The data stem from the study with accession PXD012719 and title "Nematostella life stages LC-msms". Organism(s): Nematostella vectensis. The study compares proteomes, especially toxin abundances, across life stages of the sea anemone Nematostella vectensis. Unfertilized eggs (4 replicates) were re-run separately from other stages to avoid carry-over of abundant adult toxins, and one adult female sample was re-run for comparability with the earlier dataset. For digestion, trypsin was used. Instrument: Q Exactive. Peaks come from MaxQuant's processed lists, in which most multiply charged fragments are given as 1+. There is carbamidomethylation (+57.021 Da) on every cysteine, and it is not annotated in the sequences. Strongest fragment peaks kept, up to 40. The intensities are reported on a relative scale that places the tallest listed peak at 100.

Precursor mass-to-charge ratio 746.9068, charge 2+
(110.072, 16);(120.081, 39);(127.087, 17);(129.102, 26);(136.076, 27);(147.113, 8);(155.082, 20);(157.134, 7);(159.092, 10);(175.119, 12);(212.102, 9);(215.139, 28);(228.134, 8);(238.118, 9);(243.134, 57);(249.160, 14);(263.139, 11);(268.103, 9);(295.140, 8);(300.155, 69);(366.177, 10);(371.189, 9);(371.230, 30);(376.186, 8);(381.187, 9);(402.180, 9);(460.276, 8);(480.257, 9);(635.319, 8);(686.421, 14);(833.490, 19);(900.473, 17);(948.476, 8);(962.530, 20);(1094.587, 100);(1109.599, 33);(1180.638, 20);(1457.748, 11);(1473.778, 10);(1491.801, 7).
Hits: {"IEGVPGFSFVLAEK": "80%"}
Peak assignments: y1 (147.113), y4 (460.276), y10 (1094.587), b2 (243.134), b3 (300.155), y1-H2O (129.102), a2 (215.139), internal PG-CO (127.087), internal PG (155.082), internal PGFSFV (635.319), F immonium (120.081)